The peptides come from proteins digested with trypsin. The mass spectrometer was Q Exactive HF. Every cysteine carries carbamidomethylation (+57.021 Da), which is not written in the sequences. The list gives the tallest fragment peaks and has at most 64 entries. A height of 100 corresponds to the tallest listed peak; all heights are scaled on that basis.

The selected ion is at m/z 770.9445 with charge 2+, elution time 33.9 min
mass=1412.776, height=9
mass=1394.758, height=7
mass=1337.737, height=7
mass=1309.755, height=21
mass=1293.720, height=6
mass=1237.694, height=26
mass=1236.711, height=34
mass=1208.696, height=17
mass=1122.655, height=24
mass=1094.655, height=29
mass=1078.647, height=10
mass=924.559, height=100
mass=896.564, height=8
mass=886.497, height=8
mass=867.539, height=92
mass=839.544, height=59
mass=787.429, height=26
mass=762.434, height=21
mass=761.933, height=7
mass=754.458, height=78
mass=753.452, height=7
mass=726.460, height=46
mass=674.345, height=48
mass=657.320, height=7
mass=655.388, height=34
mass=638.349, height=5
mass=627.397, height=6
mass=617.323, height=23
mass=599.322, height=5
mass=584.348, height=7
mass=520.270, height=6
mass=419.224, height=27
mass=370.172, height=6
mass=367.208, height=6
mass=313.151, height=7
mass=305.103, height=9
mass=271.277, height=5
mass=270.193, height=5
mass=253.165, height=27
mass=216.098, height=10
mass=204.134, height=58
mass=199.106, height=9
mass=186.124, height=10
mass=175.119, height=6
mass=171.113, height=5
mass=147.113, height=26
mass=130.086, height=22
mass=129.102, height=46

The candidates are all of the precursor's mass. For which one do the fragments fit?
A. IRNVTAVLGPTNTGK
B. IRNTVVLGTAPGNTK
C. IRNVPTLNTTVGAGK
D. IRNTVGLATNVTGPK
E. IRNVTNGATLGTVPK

A fits best. How many b and y ions does each candidate match? 18 for A, 7 for B, 5 for C, 6 for D and 4 for E.

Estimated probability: 99%
Peaks accounted for:
129.102  y1-H2O+
130.086  y1-NH3+
147.113  y1+
171.113  int(AV)
186.124  y2-H2O+
199.106  int(PT)
204.134  y2+
216.098  int(TN)
253.165  b2-NH3+
270.193  b2+
313.151  int(PTN)
367.208  b3-NH3+
370.172  int(GPTN)
419.224  y4+
520.270  y5+
584.348  b5+
617.323  y6+
655.388  b6+
657.320  y7-NH3+
674.345  y7+
726.460  a7+
754.458  b7+
761.933  precursor-H2O++
762.434  precursor-NH3++
787.429  y8+
839.544  a8+
867.539  b8+
886.497  y9+
896.564  a9+
924.559  b9+
1122.655  b11+
1236.711  b12+
1309.755  a13+
1337.737  b13+
1394.758  b14+